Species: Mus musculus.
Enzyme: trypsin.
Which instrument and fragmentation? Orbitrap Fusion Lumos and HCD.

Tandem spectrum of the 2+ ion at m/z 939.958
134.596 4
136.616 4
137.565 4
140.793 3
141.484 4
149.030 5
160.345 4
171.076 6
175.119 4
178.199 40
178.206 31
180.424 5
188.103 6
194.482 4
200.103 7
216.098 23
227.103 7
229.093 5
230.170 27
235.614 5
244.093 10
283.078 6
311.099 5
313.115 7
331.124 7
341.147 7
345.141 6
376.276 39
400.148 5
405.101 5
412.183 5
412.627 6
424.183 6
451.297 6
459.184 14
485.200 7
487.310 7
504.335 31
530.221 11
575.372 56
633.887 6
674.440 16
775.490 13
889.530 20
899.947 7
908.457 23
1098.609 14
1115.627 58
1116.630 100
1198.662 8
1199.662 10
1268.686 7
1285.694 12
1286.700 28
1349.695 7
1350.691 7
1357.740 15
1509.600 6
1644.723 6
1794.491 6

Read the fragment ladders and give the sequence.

Precursor record: m/z 939.958 | charge 2+ | neutral mass 1877.901 Da.

y ions, from the C-terminus, starting at water plus a proton (19.018):
y1 376.276: +357.258 = K(+229.16)
y2 504.335: +128.059 = Q
y3 575.372: +71.037 = A
y4 674.440: +99.068 = V
y5 775.490: +101.050 = T
y6 889.530: +114.040 = N
y8 1115.627: +226.097 = a gap consistent with E + P
y10 1349.695: +234.068 = a gap consistent with M(+15.99) + S
From: last y ion; to: whole peptide (MH+); difference: 529.21 = a stretch of undetermined residues

Series: b; read from: N-terminus; start: a proton (1.007):
b2 216.098: +215.091 = a gap consistent with N + T, or Q + S
b3 331.124: +115.026 = D
b4 459.184: +128.060 = Q
b5 530.221: +71.037 = A

So far the sequence reads <gap 215.091>DQA<gap 234.068><gap 226.097>NTVAQK[TMT6plex], with masses in place of the unread parts.

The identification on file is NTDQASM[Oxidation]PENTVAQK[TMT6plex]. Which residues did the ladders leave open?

Gap 215.091 -> NT (215.091)
Gap 234.068 -> SM[Oxidation] (234.067)
Gap 226.097 -> PE (226.095)
Calculated mass 1877.899 Da; observed 1877.901 Da.

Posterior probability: 99%
Annotation:
188.103: a2
200.103: int(QA)
216.098: b2
227.103: int(PE)
230.170: whole tag
244.093: int(DQ)
313.115: b3-H2O
331.124: b3
341.147: int(PEN)
345.141: int(TDQ)
376.276: y1
459.184: b4
487.310: y2-NH3
504.335: y2
530.221: b5
575.372: y3
674.440: y4
775.490: y5
889.530: y6
1098.609: y8-NH3
1115.627: y8
1198.662: y9-CH4SO
1199.662: y9-CH4SO+i
1285.694: y10-CH4SO
1349.695: y10
1350.691: y10+i